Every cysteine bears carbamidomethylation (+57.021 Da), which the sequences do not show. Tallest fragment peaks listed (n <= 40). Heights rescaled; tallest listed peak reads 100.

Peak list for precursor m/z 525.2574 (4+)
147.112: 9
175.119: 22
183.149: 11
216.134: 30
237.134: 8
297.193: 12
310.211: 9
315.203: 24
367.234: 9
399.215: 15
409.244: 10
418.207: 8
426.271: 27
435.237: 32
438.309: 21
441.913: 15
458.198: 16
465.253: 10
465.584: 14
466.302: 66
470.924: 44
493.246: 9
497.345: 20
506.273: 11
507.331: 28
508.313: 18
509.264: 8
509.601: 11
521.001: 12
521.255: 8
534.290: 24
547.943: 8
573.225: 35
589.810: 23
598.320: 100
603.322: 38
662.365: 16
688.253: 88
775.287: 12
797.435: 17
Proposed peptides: {"ARDDDDSKQNRPPPAPYR": "99%"}
PTMs: none; Formula: C87H136N30O31; Monoisotopic mass: 2096.9988 Da; Matched intensity: 66%; Backbone bonds with an ion: 11 of 17; Neutral mass: 2097.000 Da; Order taken from the database: A1-D4, N10-R11, P16-Y17
Explained peaks:
m/z 175.119: y1
m/z 216.134: SK internal
m/z 399.215: y7^2
m/z 418.207: y3-NH3
m/z 435.237: y3
m/z 441.913: y11^3
m/z 458.198: b4
m/z 465.253: NRPP internal
m/z 470.924: y12^3
m/z 506.273: y4
m/z 509.264: y13^3
m/z 509.601: y13^3 13C
m/z 521.001: p-NH3^4
m/z 521.255: p-NH3^4 13C
m/z 534.290: y9^2
m/z 573.225: b5
m/z 589.810: y10-NH3^2
m/z 598.320: y10^2
m/z 603.322: y5
m/z 662.365: y11^2
m/z 688.253: b6
m/z 775.287: b7
m/z 797.435: y7

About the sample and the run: Sample species: Trichoplax sp. H2. Recorded for this sample: material: whole animals. Peptides were generated by digestion with trypsin. The spectra come from Q Exactive, and fragmentation was by HCD.